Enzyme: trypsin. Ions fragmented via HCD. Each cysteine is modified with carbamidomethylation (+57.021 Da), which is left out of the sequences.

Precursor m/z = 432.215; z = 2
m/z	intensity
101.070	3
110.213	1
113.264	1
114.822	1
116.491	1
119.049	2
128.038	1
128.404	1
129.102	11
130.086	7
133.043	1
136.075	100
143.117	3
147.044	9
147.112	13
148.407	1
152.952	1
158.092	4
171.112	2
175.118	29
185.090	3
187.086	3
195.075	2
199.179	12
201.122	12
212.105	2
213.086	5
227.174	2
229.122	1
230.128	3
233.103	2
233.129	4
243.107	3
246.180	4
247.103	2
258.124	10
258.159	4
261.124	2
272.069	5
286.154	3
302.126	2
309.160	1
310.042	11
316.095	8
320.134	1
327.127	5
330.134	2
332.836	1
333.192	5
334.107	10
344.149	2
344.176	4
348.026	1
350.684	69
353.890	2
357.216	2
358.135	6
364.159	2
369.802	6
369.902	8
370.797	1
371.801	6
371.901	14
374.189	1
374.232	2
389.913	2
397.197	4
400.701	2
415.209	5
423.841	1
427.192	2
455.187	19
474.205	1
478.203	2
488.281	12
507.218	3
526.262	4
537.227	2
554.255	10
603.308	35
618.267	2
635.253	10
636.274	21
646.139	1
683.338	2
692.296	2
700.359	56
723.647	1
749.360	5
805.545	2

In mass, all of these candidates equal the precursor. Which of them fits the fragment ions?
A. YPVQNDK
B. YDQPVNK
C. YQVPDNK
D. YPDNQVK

Chosen: D (YPDNQVK). Tally of matched b and y ions: 5 for A, 3 for B, 3 for C and 7 for D.

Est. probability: 0.98
Fragment matches: y1 (147.112), y2 (246.180), y4 (488.281), y5 (603.308), y6 (700.359), y6++ (350.684), b2 (261.124), y1-H2O (129.102), y1-NH3 (130.086), y3-NH3 (357.216), y6-NH3 (683.338), b3-H2O (358.135), a2 (233.129), int PD-CO (185.090), int PD (213.086), int NQ (243.107), int PDN (327.127), int PDNQ (455.187), int PDNQV (554.255), Q immonium (101.070), Y immonium (136.075)